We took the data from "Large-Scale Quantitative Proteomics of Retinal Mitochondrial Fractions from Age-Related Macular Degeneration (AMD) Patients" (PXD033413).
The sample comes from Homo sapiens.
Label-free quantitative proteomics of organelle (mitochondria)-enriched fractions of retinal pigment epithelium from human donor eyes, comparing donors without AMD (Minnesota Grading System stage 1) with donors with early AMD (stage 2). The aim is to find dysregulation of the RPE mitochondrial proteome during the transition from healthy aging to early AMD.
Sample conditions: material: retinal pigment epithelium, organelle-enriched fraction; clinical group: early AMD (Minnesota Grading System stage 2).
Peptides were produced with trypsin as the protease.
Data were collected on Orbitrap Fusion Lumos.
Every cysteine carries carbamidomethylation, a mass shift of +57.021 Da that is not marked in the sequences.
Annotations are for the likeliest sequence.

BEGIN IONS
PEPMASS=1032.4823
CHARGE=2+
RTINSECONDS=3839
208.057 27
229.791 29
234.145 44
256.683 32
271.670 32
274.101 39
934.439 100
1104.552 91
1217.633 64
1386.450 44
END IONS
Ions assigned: y(2) +SK 234.145; y(8) 934.439; y(10) +GI 1104.552; y(11) +L 1217.633; internal SGE 274.101
Candidates: {"ELSGESDELGISQDEQLSK": "toss-up"}
Measured neutral mass: 2062.950 Da